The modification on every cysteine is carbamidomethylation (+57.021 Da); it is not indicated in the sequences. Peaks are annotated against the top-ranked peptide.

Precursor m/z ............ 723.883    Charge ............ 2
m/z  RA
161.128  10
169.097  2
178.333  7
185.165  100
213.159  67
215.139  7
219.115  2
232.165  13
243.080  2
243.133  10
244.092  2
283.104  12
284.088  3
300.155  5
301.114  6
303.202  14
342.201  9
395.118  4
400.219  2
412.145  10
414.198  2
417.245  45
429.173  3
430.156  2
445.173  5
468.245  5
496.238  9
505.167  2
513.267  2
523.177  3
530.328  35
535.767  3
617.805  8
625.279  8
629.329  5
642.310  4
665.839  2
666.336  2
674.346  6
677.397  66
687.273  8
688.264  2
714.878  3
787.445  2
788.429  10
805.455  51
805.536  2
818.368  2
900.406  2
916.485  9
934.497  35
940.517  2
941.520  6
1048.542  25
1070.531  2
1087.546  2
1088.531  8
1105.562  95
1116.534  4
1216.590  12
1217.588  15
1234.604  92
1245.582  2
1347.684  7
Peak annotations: -
ID: no peptide assigned
Neutral mass: 1445.751 Da

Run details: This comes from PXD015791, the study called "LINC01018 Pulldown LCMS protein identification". Sample: Homo sapiens. Conditions of this sample: strain: humanized TK-NOG mouse; material: liver tissue lysate; treatment: LINC01018 RNA pull-down; extract: biotin-RNA pull-down eluate. Digest: trypsin. These are HCD spectra acquired on Orbitrap Fusion Lumos.